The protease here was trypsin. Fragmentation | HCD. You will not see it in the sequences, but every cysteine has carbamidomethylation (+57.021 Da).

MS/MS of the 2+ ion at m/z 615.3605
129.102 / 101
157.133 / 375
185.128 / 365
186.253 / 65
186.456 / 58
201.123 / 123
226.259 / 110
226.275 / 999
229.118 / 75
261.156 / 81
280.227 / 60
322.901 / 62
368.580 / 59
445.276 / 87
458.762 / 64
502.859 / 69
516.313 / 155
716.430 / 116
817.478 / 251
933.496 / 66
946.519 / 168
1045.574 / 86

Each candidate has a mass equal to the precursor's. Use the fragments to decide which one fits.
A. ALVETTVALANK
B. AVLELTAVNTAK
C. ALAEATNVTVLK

Which one? A, ALVETTVALANK. The b and y ion matches total 8 for A, 2 for B and 2 for C.

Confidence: 99%
Peak annotations: 129.102 is y1-H2O; 157.133 is a2; 185.128 is b2; 201.123 is internal TV; 229.118 is internal VE; 261.156 is y2; 445.276 is y4; 516.313 is y5; 716.430 is y7; 817.478 is y8; 946.519 is y9; 1045.574 is y10